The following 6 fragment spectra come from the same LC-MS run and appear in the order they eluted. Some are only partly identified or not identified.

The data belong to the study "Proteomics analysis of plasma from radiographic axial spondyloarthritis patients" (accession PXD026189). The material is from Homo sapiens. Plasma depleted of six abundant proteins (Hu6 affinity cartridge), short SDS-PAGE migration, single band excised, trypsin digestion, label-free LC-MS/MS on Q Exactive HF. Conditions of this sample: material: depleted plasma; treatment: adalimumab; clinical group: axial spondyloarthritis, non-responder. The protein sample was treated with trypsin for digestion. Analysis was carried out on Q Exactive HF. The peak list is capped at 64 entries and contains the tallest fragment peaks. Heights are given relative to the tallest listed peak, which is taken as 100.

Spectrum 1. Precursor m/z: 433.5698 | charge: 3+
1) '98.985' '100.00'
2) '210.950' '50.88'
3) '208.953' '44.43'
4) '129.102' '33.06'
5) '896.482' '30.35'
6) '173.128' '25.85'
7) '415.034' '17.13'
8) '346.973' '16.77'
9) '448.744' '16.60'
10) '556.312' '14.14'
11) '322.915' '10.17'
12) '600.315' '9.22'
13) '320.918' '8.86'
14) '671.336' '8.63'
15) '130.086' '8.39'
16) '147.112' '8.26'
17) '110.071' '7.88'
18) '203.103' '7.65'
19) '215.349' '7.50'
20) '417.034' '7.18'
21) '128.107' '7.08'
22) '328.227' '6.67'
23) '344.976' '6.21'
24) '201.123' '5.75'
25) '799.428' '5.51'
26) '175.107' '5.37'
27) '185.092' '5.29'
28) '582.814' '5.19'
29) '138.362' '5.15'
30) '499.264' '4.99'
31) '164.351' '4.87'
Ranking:
  VTTTPKN[Deamidated]GPGPTK (confidence 98%)
Error: -0.2 ppm
Peak labels:
1) '98.985' '100.00' = ?
2) '210.950' '50.88' = ?
3) '208.953' '44.43' = ?
4) '129.102' '33.06' = y1-H2O
5) '896.482' '30.35' = y9
6) '173.128' '25.85' = a2
7) '415.034' '17.13' = ?
8) '346.973' '16.77' = ?
9) '448.744' '16.60' = y9++
10) '556.312' '14.14' = y6
11) '322.915' '10.17' = ?
12) '600.315' '9.22' = y12++
13) '320.918' '8.86' = ?
14) '671.336' '8.63' = y7
15) '130.086' '8.39' = y1-NH3
16) '147.112' '8.26' = y1
17) '110.071' '7.88' = ?
18) '203.103' '7.65' = ?
19) '215.349' '7.50' = ?
20) '417.034' '7.18' = ?
21) '128.107' '7.08' = ?
22) '328.227' '6.67' = ?
23) '344.976' '6.21' = ?
24) '201.123' '5.75' = b2
25) '799.428' '5.51' = y8
26) '175.107' '5.37' = ?
27) '185.092' '5.29' = ?
28) '582.814' '5.19' = ?
29) '138.362' '5.15' = ?
30) '499.264' '4.99' = y10++
31) '164.351' '4.87' = ?

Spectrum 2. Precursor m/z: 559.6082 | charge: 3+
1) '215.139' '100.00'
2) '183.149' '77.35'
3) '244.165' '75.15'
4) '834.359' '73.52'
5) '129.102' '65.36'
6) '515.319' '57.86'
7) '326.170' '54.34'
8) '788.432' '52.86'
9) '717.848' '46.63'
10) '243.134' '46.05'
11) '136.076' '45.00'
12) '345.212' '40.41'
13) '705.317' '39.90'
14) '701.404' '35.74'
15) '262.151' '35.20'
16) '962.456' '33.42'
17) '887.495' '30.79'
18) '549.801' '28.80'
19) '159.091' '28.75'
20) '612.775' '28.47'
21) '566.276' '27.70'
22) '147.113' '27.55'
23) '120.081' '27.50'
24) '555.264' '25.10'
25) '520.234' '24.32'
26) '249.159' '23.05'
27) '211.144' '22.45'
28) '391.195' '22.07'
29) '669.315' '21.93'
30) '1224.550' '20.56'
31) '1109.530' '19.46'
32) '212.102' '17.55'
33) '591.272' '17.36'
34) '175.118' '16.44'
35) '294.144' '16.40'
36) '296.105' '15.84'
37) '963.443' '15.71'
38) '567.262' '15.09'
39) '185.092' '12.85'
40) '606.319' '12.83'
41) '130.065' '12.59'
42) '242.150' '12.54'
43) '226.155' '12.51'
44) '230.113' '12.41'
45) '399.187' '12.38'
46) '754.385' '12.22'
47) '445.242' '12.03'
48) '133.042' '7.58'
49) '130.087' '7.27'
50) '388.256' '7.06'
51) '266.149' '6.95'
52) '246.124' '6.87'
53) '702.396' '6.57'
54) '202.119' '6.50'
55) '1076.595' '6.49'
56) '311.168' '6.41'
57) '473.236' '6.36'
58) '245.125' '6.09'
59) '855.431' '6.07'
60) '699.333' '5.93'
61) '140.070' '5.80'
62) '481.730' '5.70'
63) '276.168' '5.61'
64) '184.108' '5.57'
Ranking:
  LQ[Deamidated]PLDFKENAEQ[Deamidated]SR (confidence 95%)
Error: -1.5 ppm
Peak labels:
1) '215.139' '100.00' = a2
2) '183.149' '77.35' = ?
3) '244.165' '75.15' = ?
4) '834.359' '73.52' = y7
5) '129.102' '65.36' = ?
6) '515.319' '57.86' = ?
7) '326.170' '54.34' = int PLD
8) '788.432' '52.86' = ?
9) '717.848' '46.63' = y12++
10) '243.134' '46.05' = b2
11) '136.076' '45.00' = ?
12) '345.212' '40.41' = ?
13) '705.317' '39.90' = y6
14) '701.404' '35.74' = ?
15) '262.151' '35.20' = y2
16) '962.456' '33.42' = y8
17) '887.495' '30.79' = ?
18) '549.801' '28.80' = ?
19) '159.091' '28.75' = ?
20) '612.775' '28.47' = y10++
21) '566.276' '27.70' = ?
22) '147.113' '27.55' = ?
23) '120.081' '27.50' = Imm-F
24) '555.264' '25.10' = y9++
25) '520.234' '24.32' = y4
26) '249.159' '23.05' = ?
27) '211.144' '22.45' = ?
28) '391.195' '22.07' = y3
29) '669.315' '21.93' = y11++
30) '1224.550' '20.56' = y10
31) '1109.530' '19.46' = y9
32) '212.102' '17.55' = ?
33) '591.272' '17.36' = y5
34) '175.118' '16.44' = y1
35) '294.144' '16.40' = ?
36) '296.105' '15.84' = ?
37) '963.443' '15.71' = ?
38) '567.262' '15.09' = ?
39) '185.092' '12.85' = ?
40) '606.319' '12.83' = ?
41) '130.065' '12.59' = ?
42) '242.150' '12.54' = ?
43) '226.155' '12.51' = ?
44) '230.113' '12.41' = ?
45) '399.187' '12.38' = ?
46) '754.385' '12.22' = ?
47) '445.242' '12.03' = ?
48) '133.042' '7.58' = ?
49) '130.087' '7.27' = ?
50) '388.256' '7.06' = ?
51) '266.149' '6.95' = ?
52) '246.124' '6.87' = ?
53) '702.396' '6.57' = ?
54) '202.119' '6.50' = ?
55) '1076.595' '6.49' = ?
56) '311.168' '6.41' = ?
57) '473.236' '6.36' = int PLDF
58) '245.125' '6.09' = y2-NH3
59) '855.431' '6.07' = ?
60) '699.333' '5.93' = b12-H2O++
61) '140.070' '5.80' = ?
62) '481.730' '5.70' = y8++
63) '276.168' '5.61' = ?
64) '184.108' '5.57' = ?

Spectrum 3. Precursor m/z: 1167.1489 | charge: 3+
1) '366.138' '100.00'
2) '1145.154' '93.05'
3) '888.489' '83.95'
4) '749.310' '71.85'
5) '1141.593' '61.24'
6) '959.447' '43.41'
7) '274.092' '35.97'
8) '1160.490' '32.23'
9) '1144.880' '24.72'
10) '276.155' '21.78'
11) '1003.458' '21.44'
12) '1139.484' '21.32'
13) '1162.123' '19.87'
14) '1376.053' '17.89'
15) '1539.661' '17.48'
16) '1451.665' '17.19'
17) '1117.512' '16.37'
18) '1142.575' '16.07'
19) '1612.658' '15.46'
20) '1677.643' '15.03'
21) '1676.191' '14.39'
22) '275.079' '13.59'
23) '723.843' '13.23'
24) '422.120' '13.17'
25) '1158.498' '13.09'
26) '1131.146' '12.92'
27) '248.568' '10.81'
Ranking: no confident match

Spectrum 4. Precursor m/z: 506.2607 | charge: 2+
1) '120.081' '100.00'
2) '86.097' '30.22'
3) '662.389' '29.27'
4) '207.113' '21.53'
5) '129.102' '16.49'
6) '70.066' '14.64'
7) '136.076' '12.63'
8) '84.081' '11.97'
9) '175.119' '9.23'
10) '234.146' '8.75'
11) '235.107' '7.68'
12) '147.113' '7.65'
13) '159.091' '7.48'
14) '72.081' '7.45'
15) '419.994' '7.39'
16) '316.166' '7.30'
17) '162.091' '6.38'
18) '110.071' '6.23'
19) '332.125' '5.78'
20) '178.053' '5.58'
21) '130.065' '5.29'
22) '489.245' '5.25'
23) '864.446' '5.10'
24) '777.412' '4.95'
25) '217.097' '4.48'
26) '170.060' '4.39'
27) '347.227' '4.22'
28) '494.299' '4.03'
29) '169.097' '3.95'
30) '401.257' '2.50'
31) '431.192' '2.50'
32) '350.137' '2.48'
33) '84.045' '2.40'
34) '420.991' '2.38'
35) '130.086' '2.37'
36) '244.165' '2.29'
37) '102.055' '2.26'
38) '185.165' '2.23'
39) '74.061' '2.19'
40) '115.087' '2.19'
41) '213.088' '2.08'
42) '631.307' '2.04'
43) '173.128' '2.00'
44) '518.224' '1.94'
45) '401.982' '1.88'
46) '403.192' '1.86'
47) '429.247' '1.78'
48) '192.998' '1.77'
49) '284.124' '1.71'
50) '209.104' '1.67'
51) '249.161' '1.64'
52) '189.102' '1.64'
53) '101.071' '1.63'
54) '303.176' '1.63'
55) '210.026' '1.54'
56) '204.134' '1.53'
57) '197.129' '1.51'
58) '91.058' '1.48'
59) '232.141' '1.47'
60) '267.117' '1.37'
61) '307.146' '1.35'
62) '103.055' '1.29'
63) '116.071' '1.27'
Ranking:
  FSDPAFISK (confidence 99%)
Error: -0.4 ppm
Peak labels:
1) '120.081' '100.00' = Imm-F
2) '86.097' '30.22' = Imm-L/I
3) '662.389' '29.27' = y6
4) '207.113' '21.53' = a2
5) '129.102' '16.49' = y1-H2O
6) '70.066' '14.64' = Imm-P
7) '136.076' '12.63' = ?
8) '84.081' '11.97' = Imm-K-NH3
9) '175.119' '9.23' = ?
10) '234.146' '8.75' = y2
11) '235.107' '7.68' = b2
12) '147.113' '7.65' = y1
13) '159.091' '7.48' = ?
14) '72.081' '7.45' = ?
15) '419.994' '7.39' = ?
16) '316.166' '7.30' = int PAF
17) '162.091' '6.38' = ?
18) '110.071' '6.23' = ?
19) '332.125' '5.78' = b3-H2O
20) '178.053' '5.58' = ?
21) '130.065' '5.29' = ?
22) '489.245' '5.25' = ?
23) '864.446' '5.10' = y8
24) '777.412' '4.95' = y7
25) '217.097' '4.48' = b2-H2O
26) '170.060' '4.39' = ?
27) '347.227' '4.22' = y3
28) '494.299' '4.03' = y4
29) '169.097' '3.95' = int PA
30) '401.257' '2.50' = ?
31) '431.192' '2.50' = int DPAF
32) '350.137' '2.48' = b3
33) '84.045' '2.40' = ?
34) '420.991' '2.38' = ?
35) '130.086' '2.37' = y1-NH3
36) '244.165' '2.29' = ?
37) '102.055' '2.26' = ?
38) '185.165' '2.23' = ?
39) '74.061' '2.19' = ?
40) '115.087' '2.19' = ?
41) '213.088' '2.08' = int DP
42) '631.307' '2.04' = ?
43) '173.128' '2.00' = ?
44) '518.224' '1.94' = b5
45) '401.982' '1.88' = ?
46) '403.192' '1.86' = ?
47) '429.247' '1.78' = int PAFI
48) '192.998' '1.77' = ?
49) '284.124' '1.71' = int DPA
50) '209.104' '1.67' = ?
51) '249.161' '1.64' = ?
52) '189.102' '1.64' = ?
53) '101.071' '1.63' = ?
54) '303.176' '1.63' = ?
55) '210.026' '1.54' = ?
56) '204.134' '1.53' = ?
57) '197.129' '1.51' = ?
58) '91.058' '1.48' = ?
59) '232.141' '1.47' = ?
60) '267.117' '1.37' = ?
61) '307.146' '1.35' = ?
62) '103.055' '1.29' = ?
63) '116.071' '1.27' = ?

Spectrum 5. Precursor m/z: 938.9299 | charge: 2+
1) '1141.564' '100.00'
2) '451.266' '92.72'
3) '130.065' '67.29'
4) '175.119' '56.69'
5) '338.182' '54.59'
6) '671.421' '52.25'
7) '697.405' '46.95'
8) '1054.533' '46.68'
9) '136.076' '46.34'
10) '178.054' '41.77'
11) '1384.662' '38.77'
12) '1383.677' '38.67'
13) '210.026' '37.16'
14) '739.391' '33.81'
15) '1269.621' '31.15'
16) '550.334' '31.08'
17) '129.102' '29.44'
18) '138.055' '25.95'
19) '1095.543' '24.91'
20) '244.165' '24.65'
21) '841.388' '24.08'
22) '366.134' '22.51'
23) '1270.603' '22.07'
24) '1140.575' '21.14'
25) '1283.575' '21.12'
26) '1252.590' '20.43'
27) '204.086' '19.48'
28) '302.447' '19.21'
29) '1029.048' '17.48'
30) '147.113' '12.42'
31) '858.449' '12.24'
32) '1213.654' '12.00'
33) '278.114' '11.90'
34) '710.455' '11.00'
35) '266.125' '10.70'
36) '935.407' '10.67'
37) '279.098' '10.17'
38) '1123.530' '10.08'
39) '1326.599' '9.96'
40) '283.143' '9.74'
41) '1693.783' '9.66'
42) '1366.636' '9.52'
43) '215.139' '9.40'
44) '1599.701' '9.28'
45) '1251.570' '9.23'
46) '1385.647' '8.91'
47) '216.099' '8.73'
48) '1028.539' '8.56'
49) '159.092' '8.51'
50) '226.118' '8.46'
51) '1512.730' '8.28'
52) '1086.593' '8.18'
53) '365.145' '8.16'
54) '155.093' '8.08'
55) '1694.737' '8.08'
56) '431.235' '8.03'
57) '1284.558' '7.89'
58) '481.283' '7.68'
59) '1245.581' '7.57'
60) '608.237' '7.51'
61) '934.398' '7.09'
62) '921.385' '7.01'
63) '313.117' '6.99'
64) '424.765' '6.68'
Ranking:
  YN[Deamidated]SQNQSNNQ[Deamidated]FVLYR (confidence 40%)
  YN[Deamidated]SQNQSN[Deamidated]NQFVLYR (confidence 15%)
  YN[Deamidated]SQNQSNN[Deamidated]QFVLYR (confidence 10%)
  YNSQ[Deamidated]NQSNNQ[Deamidated]FVLYR (confidence 10%)
  another sequence or form (confidence 25%)
Peak labels for the leading candidate:
1) '1141.564' '100.00' = y9
2) '451.266' '92.72' = y3
3) '130.065' '67.29' = ?
4) '175.119' '56.69' = y1
5) '338.182' '54.59' = y2
6) '671.421' '52.25' = ?
7) '697.405' '46.95' = y5
8) '1054.533' '46.68' = y8
9) '136.076' '46.34' = Imm-Y
10) '178.054' '41.77' = ?
11) '1384.662' '38.77' = ?
12) '1383.677' '38.67' = y11
13) '210.026' '37.16' = ?
14) '739.391' '33.81' = ?
15) '1269.621' '31.15' = y10
16) '550.334' '31.08' = y4
17) '129.102' '29.44' = ?
18) '138.055' '25.95' = ?
19) '1095.543' '24.91' = ?
20) '244.165' '24.65' = ?
21) '841.388' '24.08' = ?
22) '366.134' '22.51' = b3
23) '1270.603' '22.07' = ?
24) '1140.575' '21.14' = ?
25) '1283.575' '21.12' = ?
26) '1252.590' '20.43' = y10-NH3
27) '204.086' '19.48' = ?
28) '302.447' '19.21' = ?
29) '1029.048' '17.48' = ?
30) '147.113' '12.42' = ?
31) '858.449' '12.24' = ?
32) '1213.654' '12.00' = ?
33) '278.114' '11.90' = ?
34) '710.455' '11.00' = ?
35) '266.125' '10.70' = ?
36) '935.407' '10.67' = ?
37) '279.098' '10.17' = b2
38) '1123.530' '10.08' = ?
39) '1326.599' '9.96' = ?
40) '283.143' '9.74' = ?
41) '1693.783' '9.66' = ?
42) '1366.636' '9.52' = y11-NH3
43) '215.139' '9.40' = ?
44) '1599.701' '9.28' = ?
45) '1251.570' '9.23' = ?
46) '1385.647' '8.91' = ?
47) '216.099' '8.73' = int SQ
48) '1028.539' '8.56' = ?
49) '159.092' '8.51' = ?
50) '226.118' '8.46' = ?
51) '1512.730' '8.28' = ?
52) '1086.593' '8.18' = ?
53) '365.145' '8.16' = ?
54) '155.093' '8.08' = ?
55) '1694.737' '8.08' = ?
56) '431.235' '8.03' = ?
57) '1284.558' '7.89' = ?
58) '481.283' '7.68' = ?
59) '1245.581' '7.57' = ?
60) '608.237' '7.51' = b5
61) '934.398' '7.09' = ?
62) '921.385' '7.01' = ?
63) '313.117' '6.99' = ?
64) '424.765' '6.68' = ?

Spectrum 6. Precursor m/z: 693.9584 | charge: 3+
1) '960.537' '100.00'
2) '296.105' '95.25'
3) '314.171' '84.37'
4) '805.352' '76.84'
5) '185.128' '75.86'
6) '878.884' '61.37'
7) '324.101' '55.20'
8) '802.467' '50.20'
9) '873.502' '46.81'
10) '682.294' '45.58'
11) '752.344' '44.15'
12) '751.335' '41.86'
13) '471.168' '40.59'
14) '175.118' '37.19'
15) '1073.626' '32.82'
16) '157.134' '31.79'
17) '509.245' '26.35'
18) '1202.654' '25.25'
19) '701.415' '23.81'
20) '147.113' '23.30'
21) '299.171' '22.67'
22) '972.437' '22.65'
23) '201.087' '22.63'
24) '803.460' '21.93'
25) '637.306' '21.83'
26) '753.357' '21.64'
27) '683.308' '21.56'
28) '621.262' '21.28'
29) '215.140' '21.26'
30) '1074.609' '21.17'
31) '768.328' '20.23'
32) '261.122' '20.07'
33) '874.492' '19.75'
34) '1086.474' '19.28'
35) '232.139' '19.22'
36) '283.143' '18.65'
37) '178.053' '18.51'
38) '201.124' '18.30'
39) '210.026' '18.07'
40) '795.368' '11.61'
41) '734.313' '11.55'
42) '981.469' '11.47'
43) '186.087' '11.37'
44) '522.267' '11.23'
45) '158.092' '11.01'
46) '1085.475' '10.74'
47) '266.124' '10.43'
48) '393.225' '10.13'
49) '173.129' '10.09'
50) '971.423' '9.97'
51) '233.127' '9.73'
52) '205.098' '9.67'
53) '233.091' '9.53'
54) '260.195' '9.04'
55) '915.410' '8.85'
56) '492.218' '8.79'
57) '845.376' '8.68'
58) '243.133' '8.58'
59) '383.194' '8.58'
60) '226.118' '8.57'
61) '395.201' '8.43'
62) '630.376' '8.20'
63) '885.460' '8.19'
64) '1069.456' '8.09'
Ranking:
  C[Carbamidomethyl]YFPYLENGYNQNYGR, carrying a sodium ion in place of a proton (+21.982 Da) at an undetermined site (confidence 90%)
Peak labels:
1) '960.537' '100.00' = ?
2) '296.105' '95.25' = a2
3) '314.171' '84.37' = ?
4) '805.352' '76.84' = y13++
5) '185.128' '75.86' = ?
6) '878.884' '61.37' = y14++
7) '324.101' '55.20' = b2
8) '802.467' '50.20' = ?
9) '873.502' '46.81' = ?
10) '682.294' '45.58' = ?
11) '752.344' '44.15' = ?
12) '751.335' '41.86' = y6
13) '471.168' '40.59' = b3
14) '175.118' '37.19' = y1
15) '1073.626' '32.82' = ?
16) '157.134' '31.79' = ?
17) '509.245' '26.35' = y4
18) '1202.654' '25.25' = ?
19) '701.415' '23.81' = ?
20) '147.113' '23.30' = ?
21) '299.171' '22.67' = ?
22) '972.437' '22.65' = ?
23) '201.087' '22.63' = ?
24) '803.460' '21.93' = ?
25) '637.306' '21.83' = y5
26) '753.357' '21.64' = ?
27) '683.308' '21.56' = ?
28) '621.262' '21.28' = ?
29) '215.140' '21.26' = ?
30) '1074.609' '21.17' = ?
31) '768.328' '20.23' = ?
32) '261.122' '20.07' = ?
33) '874.492' '19.75' = ?
34) '1086.474' '19.28' = ?
35) '232.139' '19.22' = y2
36) '283.143' '18.65' = ?
37) '178.053' '18.51' = ?
38) '201.124' '18.30' = ?
39) '210.026' '18.07' = ?
40) '795.368' '11.61' = ?
41) '734.313' '11.55' = y6-NH3
42) '981.469' '11.47' = ?
43) '186.087' '11.37' = ?
44) '522.267' '11.23' = ?
45) '158.092' '11.01' = y1-NH3
46) '1085.475' '10.74' = y9
47) '266.124' '10.43' = ?
48) '393.225' '10.13' = ?
49) '173.129' '10.09' = ?
50) '971.423' '9.97' = y8
51) '233.127' '9.73' = ?
52) '205.098' '9.67' = ?
53) '233.091' '9.53' = ?
54) '260.195' '9.04' = ?
55) '915.410' '8.85' = ?
56) '492.218' '8.79' = y4-NH3
57) '845.376' '8.68' = ?
58) '243.133' '8.58' = ?
59) '383.194' '8.58' = ?
60) '226.118' '8.57' = ?
61) '395.201' '8.43' = y3
62) '630.376' '8.20' = ?
63) '885.460' '8.19' = ?
64) '1069.456' '8.09' = ?